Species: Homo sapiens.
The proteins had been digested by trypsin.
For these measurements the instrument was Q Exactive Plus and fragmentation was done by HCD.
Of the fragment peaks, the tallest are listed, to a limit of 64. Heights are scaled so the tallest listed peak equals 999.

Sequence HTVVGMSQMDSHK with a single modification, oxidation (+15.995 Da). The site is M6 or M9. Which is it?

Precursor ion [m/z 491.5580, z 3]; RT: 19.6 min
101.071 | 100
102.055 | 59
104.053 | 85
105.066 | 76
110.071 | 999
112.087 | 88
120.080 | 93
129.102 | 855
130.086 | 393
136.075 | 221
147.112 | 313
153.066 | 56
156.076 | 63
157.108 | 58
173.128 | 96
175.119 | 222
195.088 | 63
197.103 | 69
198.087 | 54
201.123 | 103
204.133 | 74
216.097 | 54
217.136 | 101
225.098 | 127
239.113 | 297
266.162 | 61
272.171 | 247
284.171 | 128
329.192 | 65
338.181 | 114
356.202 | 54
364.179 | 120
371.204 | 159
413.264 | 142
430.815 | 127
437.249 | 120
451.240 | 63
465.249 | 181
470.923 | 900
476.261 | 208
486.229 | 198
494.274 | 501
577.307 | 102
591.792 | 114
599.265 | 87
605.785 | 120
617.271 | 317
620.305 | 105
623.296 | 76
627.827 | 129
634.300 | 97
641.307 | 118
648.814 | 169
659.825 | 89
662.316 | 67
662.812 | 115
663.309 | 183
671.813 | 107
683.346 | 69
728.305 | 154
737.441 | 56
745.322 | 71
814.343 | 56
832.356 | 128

With the modification at M6, the peptide reads HTVVGM(ox)SQMDSHK. Supporting ion data: y5 at 617.271, b6 at 641.307 and y7 at 832.356. Fit: M6, not M9.

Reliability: almost certain
Interpreted peaks: 147.112 [y1]; 284.171 [y2]; 371.204 [y3]; 486.229 [y4]; 617.271 [y5]; 745.322 [y6]; 832.356 [y7]; 239.113 [b2]; 338.181 [b3]; 437.249 [b4]; 494.274 [b5]; 641.307 [b6]; 129.102 [y1-H2O]; 130.086 [y1-NH3]; 266.162 [y2-H2O]; 599.265 [y5-H2O]; 728.305 [y6-NH3]; 814.343 [y7-H2O]; 476.261 [b5-H2O]; 577.307 [b6-CH4SO]; 623.296 [b6-H2O]; 173.128 [int. TV-CO]; 197.103 [int. SH-CO]; 198.087 [int. SQ-H2O]; 201.123 [int. TV]; 216.097 [int. SQ]; 225.098 [int. SH]; 101.071 [imm(Q)]; 104.053 [imm(M)]; 110.071 [imm(H)]